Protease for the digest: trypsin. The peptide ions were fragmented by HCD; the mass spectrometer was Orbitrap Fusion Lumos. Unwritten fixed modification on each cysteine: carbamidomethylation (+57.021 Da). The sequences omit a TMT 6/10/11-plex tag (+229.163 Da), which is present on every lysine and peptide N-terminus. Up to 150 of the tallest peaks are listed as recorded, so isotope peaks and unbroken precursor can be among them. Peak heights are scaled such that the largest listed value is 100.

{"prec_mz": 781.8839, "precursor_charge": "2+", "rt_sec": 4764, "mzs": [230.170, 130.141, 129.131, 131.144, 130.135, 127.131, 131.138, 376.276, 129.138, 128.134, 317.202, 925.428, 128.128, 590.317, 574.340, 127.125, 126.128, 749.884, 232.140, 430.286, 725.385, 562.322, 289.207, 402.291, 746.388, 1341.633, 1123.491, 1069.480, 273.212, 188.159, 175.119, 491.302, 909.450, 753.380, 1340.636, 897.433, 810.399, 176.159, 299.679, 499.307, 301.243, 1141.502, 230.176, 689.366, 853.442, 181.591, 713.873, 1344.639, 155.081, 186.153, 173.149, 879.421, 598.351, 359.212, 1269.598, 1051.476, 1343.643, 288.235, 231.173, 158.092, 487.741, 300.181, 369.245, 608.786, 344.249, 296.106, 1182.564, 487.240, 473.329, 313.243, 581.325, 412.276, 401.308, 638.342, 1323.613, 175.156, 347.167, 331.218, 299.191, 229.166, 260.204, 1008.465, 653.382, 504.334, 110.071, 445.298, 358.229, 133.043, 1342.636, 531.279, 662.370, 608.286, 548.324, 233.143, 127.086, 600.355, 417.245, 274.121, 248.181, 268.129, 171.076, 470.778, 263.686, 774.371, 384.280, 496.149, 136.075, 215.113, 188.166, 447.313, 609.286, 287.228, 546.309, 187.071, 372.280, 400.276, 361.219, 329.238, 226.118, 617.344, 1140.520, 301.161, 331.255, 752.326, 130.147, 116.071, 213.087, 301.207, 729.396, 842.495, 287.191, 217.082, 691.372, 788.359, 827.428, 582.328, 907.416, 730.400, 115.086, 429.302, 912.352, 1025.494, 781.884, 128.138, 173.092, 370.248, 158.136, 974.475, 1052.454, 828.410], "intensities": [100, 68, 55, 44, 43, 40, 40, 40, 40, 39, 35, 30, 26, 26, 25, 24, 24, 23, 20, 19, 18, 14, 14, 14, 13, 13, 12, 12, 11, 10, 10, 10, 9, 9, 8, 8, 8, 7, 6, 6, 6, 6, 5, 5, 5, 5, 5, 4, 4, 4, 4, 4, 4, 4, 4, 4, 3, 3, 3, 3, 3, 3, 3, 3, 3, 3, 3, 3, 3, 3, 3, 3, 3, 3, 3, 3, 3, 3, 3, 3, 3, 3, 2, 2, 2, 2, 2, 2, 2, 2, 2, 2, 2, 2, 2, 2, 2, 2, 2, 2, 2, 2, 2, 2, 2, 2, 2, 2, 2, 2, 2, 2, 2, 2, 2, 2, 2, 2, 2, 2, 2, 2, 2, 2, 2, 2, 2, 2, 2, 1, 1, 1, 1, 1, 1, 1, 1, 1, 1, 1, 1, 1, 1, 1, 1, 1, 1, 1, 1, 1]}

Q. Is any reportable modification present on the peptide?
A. Reportable modification: yes; oxidation on M7.

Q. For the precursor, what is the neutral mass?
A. The neutral mass is 1561.753 Da, from (m/z − 1.00728) × 2.

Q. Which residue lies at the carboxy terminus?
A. Lysine, symbol K.

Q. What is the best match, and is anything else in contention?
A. SLCYGDM(+15.99)DK (prob. 0.99)

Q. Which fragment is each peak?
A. whole tag 230.170; tag reporter 130.141; tag reporter 129.131; tag reporter 131.144; tag reporter 130.135; tag reporter 127.131; tag reporter 131.138; y1 376.276; tag reporter 129.138; tag reporter 128.134; b1 317.202; b6 925.428; tag reporter 128.128; b3 590.317; y3-CH4SO 574.340; tag reporter 127.125; tag reporter 126.128; precursor-CH4SO 2+ 749.884; b2 430.286; a4 725.385; a3 562.322; a1 289.207; a2 402.291; y5-CH4SO 746.388; b8-CH4SO 1123.491; y7-CH4SO 1069.480; y2 491.302; y6-CH4SO 909.450; b4 753.380; a6 897.433; b5 810.399; y4-CH4SO 689.366; whole tag iso1 231.173; y8-CH4SO 1182.564; b2-H2O 412.276; y3 638.342; b7-CH4SO 1008.465; imm(C(cam)) 133.043; internal CYGD 496.149; imm(Y) 136.075; tag reporter 130.147; b6-H2O 907.416; precursor 2+ 781.884; tag reporter 128.138